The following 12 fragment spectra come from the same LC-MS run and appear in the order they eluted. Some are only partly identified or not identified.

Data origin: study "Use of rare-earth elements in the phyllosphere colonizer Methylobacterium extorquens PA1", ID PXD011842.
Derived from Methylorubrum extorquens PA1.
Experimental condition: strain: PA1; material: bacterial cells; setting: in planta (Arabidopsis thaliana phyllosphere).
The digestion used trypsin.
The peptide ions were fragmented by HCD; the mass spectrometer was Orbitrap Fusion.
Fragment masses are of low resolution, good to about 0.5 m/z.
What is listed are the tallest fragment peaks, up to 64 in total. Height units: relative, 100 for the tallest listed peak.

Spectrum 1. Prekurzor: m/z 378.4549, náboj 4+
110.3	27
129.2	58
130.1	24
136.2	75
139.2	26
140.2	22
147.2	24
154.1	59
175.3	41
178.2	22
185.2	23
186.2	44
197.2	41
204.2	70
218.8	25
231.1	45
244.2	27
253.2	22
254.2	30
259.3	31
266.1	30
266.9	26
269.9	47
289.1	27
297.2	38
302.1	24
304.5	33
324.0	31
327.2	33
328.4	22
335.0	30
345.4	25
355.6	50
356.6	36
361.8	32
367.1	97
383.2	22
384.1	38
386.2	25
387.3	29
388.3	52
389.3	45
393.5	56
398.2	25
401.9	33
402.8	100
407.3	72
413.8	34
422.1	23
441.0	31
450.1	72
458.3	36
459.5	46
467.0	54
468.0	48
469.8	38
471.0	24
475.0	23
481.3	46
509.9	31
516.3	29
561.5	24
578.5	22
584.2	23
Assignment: not identified

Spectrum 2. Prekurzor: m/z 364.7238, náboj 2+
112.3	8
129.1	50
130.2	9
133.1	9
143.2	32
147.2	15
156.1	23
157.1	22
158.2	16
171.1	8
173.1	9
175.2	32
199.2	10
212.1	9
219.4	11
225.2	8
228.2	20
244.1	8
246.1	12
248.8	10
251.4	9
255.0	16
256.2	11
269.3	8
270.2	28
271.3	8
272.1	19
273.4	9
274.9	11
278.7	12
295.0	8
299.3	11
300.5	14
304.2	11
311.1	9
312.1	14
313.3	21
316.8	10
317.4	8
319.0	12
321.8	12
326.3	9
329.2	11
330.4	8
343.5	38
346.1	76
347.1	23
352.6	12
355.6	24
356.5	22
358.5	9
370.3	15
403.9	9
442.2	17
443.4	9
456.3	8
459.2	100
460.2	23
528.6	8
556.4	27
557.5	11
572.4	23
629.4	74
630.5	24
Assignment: VGLLGNR
Match confidence: 90%
Share of listed intensity explained: 39% | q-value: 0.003 | Order not shown by the fragments: G5-N6
Peak identities: a2 129.1; y1 175.2; b3 270.2; y3-NH3 329.2; y3 346.1; y4-NH3 442.2; y4 459.2; y4 isotope 460.2; y5 572.4; y6 629.4; y6 isotope 630.5

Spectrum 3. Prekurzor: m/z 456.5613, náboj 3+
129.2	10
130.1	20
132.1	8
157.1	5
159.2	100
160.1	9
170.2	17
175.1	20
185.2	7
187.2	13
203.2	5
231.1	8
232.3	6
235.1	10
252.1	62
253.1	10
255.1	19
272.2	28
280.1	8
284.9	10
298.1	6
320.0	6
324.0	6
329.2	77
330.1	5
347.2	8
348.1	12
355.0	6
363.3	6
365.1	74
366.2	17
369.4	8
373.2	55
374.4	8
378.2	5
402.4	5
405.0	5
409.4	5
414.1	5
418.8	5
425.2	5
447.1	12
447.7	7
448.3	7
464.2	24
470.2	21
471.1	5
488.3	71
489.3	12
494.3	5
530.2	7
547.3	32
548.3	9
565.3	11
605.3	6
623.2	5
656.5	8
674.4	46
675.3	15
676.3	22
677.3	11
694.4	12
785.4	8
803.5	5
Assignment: no peptide assigned

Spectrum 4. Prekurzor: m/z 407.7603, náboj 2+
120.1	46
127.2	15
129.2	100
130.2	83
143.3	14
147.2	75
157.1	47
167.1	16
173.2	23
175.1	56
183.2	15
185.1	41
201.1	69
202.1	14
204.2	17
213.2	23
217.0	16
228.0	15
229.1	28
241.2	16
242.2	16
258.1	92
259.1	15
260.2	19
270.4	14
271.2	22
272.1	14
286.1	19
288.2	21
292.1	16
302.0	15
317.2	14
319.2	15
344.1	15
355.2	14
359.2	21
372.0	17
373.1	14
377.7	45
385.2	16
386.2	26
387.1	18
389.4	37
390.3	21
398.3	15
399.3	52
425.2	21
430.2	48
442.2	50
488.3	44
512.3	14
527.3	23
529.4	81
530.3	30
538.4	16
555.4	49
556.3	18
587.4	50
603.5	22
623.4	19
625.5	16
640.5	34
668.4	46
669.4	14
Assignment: ERVGLLK
Match confidence: 80%
Peak identities: y1-H2O 129.2; y1 147.2; a2 258.1; y2 260.2; b2 286.1; b3 385.2; y4 430.2; b4 442.2; y5 529.4; y5 isotope 530.3; b5 555.4; b5 isotope 556.3; b6 668.4; b6 isotope 669.4

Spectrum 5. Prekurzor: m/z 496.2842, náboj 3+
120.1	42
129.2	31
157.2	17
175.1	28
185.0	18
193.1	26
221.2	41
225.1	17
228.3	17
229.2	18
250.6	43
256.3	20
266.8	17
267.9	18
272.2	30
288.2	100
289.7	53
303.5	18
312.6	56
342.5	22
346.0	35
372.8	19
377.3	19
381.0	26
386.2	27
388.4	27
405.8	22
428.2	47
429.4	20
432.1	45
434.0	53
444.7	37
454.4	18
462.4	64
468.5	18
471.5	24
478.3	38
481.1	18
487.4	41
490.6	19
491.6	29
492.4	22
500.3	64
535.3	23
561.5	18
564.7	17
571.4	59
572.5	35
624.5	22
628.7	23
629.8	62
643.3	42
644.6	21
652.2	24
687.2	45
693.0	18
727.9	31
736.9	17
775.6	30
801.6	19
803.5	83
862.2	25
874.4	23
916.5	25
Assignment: LADRFSLIAPDLR
Match confidence: 98%
Share of listed intensity explained: 30% | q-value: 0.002 | Order not shown by the fragments: D3-S6, P10-D11
Peak identities: Imm-F 120.1; a2 or y1-H2O 157.2; y1 175.1; b2 185.0; a3 272.2; y2 288.2; b6++ 346.0; y3-NH3 386.2; prec-H2O+++ 490.6; y4 500.3; y5 571.4; y11++ 652.2; y12++ 687.2; b7 803.5; b8 916.5

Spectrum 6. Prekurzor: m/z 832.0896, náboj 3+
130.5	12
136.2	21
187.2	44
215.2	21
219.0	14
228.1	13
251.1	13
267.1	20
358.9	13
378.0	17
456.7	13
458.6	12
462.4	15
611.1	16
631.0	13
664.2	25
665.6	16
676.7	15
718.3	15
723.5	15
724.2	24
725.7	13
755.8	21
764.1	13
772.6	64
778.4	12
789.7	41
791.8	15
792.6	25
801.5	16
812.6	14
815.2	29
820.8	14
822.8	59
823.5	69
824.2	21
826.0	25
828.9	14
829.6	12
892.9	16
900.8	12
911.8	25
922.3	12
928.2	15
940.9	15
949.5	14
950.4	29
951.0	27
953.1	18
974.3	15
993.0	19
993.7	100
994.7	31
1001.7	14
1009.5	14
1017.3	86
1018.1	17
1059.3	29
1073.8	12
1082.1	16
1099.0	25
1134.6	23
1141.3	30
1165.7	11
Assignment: not identified

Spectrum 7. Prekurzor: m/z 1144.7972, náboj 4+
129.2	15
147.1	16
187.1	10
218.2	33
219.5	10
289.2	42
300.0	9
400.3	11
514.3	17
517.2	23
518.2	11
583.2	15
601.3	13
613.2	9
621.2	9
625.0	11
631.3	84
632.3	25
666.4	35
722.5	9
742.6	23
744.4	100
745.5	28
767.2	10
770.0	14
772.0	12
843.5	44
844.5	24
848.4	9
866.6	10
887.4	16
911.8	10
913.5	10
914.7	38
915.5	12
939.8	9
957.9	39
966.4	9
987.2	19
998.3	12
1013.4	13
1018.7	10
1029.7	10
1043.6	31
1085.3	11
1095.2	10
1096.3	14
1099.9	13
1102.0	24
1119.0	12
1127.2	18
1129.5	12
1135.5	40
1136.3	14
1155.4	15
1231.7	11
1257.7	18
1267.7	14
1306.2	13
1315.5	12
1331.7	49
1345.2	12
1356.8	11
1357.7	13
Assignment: no peptide assigned

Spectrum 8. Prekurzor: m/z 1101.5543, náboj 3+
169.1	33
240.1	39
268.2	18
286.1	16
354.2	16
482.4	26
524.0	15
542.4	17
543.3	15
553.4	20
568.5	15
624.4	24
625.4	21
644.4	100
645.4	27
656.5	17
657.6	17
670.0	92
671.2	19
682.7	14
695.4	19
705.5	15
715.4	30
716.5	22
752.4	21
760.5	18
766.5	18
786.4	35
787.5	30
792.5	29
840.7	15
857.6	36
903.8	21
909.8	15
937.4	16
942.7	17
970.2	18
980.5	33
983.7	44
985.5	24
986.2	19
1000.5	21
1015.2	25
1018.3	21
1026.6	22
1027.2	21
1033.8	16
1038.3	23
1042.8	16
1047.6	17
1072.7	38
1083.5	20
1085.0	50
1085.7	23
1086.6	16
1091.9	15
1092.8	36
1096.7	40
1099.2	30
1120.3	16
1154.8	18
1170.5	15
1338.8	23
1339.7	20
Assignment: no reliable match

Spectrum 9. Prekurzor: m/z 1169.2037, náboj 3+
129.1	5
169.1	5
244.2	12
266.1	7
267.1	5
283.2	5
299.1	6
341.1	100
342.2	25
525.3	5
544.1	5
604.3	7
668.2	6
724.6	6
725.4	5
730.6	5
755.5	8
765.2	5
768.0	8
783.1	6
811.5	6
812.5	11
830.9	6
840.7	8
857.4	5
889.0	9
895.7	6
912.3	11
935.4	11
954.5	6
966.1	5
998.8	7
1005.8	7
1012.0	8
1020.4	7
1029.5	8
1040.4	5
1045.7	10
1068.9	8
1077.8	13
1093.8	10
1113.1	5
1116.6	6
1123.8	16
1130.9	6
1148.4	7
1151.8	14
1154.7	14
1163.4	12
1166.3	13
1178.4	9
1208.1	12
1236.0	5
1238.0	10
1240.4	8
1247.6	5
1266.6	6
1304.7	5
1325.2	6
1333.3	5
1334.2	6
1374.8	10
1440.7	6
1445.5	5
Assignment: unidentified

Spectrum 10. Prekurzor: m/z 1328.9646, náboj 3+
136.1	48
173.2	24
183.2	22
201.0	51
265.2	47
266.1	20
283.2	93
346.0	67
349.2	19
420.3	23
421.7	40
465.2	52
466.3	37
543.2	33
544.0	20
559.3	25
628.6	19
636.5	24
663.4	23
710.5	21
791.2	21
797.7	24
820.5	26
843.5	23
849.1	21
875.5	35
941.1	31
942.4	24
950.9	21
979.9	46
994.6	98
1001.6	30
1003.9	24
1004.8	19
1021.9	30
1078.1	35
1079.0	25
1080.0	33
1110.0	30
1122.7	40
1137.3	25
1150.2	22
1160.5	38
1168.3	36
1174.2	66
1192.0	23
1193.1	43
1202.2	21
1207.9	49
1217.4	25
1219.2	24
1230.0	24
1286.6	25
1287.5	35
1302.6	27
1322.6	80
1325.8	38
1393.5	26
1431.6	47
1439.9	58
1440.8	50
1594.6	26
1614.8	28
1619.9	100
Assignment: unassigned

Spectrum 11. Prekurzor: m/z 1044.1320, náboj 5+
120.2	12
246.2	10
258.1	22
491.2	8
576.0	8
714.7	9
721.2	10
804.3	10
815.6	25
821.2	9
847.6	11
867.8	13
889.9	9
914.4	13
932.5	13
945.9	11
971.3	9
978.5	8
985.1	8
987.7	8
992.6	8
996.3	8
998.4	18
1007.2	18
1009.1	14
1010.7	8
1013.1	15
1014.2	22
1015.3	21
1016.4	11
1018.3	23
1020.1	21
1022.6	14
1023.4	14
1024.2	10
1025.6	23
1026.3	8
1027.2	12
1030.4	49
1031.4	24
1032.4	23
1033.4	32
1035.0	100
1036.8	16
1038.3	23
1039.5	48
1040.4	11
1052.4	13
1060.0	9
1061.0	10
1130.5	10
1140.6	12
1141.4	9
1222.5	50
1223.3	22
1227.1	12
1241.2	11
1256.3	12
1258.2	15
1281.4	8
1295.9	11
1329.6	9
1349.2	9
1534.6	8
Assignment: no peptide assigned

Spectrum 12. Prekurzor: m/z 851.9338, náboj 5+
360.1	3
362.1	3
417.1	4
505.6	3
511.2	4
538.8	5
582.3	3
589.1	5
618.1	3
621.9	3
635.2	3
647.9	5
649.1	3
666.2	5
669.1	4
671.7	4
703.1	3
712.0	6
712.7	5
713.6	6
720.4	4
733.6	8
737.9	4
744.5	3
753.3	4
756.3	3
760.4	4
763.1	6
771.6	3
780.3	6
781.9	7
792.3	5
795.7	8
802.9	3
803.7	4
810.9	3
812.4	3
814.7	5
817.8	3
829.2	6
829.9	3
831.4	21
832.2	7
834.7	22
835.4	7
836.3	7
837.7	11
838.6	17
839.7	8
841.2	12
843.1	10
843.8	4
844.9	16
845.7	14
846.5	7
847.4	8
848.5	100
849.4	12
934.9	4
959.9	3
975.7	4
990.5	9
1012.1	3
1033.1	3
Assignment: not identified